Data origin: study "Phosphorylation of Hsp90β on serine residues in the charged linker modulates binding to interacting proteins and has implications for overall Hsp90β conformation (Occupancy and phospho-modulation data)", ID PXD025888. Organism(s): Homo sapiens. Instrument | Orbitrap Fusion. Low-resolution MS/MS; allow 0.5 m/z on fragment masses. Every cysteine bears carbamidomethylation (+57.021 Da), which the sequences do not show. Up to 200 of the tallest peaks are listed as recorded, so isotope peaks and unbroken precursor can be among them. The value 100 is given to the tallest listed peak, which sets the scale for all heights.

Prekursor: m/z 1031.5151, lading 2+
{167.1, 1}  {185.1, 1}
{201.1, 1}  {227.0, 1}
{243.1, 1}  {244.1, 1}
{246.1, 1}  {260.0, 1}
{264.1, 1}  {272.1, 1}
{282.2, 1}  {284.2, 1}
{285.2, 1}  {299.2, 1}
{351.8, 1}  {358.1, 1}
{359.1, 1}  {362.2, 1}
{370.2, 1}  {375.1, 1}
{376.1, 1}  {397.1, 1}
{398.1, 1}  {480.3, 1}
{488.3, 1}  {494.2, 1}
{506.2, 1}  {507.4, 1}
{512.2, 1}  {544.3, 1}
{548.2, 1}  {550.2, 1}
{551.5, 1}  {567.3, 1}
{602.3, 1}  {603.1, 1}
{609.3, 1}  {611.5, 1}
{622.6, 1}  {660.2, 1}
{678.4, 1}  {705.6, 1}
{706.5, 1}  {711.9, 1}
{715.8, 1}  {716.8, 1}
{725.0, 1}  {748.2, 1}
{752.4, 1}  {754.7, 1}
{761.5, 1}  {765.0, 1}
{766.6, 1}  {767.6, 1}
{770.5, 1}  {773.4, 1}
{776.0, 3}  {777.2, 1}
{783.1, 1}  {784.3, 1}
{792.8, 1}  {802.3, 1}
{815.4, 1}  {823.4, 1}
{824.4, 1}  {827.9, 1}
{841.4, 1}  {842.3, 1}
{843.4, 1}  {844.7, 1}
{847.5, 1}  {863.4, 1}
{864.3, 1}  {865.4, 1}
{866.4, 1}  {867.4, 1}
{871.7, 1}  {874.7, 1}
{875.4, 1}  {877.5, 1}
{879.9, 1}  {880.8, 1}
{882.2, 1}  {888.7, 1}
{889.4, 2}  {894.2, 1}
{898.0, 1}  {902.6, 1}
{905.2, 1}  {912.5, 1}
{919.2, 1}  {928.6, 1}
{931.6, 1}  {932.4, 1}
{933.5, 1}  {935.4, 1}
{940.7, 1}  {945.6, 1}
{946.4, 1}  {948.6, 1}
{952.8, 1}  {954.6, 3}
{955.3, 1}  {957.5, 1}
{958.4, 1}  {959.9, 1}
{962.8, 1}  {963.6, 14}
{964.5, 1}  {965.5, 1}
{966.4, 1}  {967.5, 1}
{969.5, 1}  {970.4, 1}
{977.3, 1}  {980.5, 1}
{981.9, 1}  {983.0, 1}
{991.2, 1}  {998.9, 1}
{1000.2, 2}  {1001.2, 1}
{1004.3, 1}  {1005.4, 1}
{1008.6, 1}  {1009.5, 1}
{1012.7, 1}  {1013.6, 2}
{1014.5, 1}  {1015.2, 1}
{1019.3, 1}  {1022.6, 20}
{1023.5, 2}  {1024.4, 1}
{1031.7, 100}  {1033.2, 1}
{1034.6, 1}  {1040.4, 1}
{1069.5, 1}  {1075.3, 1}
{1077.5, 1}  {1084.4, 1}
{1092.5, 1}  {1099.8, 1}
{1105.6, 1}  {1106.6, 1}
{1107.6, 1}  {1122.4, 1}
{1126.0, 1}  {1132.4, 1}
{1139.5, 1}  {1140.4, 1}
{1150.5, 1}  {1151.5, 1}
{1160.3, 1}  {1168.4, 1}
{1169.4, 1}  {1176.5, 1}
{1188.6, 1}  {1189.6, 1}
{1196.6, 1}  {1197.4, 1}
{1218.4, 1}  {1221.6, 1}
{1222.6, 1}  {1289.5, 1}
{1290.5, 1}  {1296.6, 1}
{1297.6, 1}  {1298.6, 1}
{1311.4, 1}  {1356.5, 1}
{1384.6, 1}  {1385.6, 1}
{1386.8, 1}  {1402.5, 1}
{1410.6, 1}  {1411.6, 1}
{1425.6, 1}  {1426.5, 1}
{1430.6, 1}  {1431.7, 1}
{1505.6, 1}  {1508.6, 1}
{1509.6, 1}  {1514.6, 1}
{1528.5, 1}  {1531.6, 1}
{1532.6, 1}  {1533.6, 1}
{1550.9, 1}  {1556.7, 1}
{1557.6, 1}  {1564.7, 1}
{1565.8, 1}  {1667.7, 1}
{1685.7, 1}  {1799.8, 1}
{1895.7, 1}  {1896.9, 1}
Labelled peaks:
- 1022.6: p-H2O^2
- 954.6: b15^2
- 776.0: b12^2
- 889.4: b14^2
- 766.6: b6
- 512.2: y4
- 1556.7: y12
- 1296.6: y10
- 767.6: b6 13C
- 948.6: y15^2
- 1297.6: y10 13C
- 1532.6: b12-H2O
- 1895.7: y15
- 1384.6: b11
- 1896.9: y15 13C
- 1221.6: b10
- 866.4: a7
- 1533.6: b12-H2O 13C
- 1222.6: b10 13C
- 1557.6: y12 13C
ID: R(+10.01)PLEMEQQQAYR(+10.01)PEMK(+8.01)
ID confidence: near certain, 99%
Intensity explained: 18% | Bond coverage: 8 of 15 | From protein: Heterogeneous nuclear ribonucleoprotein U-like protein 1 (HNRNPUL1, Q9BUJ2) | Taxon: Homo sapiens | Neutral mass: 2061.016 Da | Order not fixed by the main ion series: P2-E4, M5-E6, Q7-A10, P13-E14